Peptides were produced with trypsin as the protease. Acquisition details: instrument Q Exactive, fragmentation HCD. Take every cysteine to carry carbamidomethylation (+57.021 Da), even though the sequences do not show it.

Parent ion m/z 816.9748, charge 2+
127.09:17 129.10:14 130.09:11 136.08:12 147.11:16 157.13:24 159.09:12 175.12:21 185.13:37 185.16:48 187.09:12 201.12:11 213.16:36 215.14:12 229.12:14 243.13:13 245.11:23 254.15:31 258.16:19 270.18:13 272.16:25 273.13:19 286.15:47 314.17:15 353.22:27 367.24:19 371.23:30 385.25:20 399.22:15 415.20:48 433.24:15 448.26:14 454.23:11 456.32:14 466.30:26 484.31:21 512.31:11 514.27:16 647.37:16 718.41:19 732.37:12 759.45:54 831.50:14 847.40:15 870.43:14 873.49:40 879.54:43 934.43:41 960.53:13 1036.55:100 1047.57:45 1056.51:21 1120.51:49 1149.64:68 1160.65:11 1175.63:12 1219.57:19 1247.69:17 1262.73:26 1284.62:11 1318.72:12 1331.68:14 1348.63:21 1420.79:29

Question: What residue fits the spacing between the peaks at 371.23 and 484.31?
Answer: The separation is 113.08, consistent with leucine or isoleucine (L/I) at residue mass 113.08.

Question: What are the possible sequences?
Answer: VLGTLIYNPTLMAVK (confident, 99%)

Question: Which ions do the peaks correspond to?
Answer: 1036.55 -> y9, 1149.64 -> y10, 759.45 -> y7, 185.16 -> a2, 873.49 -> y8, 213.16 -> b2, 254.15 -> internal LGT-H2O, 371.23 -> b4, 1420.79 -> y13, 353.22 -> b4-H2O, 466.30 -> b5-H2O, 1262.73 -> y11, 272.16 -> internal LGT, 484.31 -> b5, 385.25 -> internal LGTL, 147.11 -> y1, 129.10 -> y1-H2O, 456.32 -> a5, 448.26 -> y4, 270.18 -> b3, 136.08 -> immonium Y, 130.09 -> y1-NH3
Likely co-fragmented peptide: VWEVWSDLEAM[Oxidation]PR, charge 2, m/z 817.38; its peaks: 175.12 -> y1, 286.15 -> b2, 415.20 -> b3, 514.27 -> b4, 732.37 -> y6, 847.40 -> y7, 934.43 -> y8, 1120.51 -> y9, 1219.57 -> y10, 1348.63 -> y11